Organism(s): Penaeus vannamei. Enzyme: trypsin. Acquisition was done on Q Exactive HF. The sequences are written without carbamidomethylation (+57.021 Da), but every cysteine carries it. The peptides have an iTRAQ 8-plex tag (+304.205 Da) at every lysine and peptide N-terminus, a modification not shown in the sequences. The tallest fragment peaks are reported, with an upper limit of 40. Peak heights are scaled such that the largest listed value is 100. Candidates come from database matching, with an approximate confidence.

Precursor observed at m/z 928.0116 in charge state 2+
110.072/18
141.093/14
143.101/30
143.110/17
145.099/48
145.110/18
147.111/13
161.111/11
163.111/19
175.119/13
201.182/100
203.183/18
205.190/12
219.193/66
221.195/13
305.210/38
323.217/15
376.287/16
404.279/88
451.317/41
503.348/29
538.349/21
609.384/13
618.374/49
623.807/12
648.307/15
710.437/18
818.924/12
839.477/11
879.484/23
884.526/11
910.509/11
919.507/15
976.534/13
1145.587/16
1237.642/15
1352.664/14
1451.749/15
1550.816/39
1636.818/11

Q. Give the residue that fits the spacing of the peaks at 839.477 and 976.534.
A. That is a gap of 137.057, so it matches histidine (H) (residue mass 137.059).

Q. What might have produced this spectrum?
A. VVDFNHETASK
Match probability: 99%

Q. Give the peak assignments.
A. 110.07 [imm. H], 305.21 [whole tag], 376.29 [a_1], 404.28 [b_1], 451.32 [y_1], 503.35 [b_2], 538.35 [y_2], 609.38 [y_3], 618.37 [b_3], 710.44 [y_4], 839.48 [y_5], 879.48 [b_5], 919.51 [prec-NH3²⁺], 976.53 [y_6], 1145.59 [b_7], 1237.64 [y_8], 1352.66 [y_9], 1451.75 [y_10]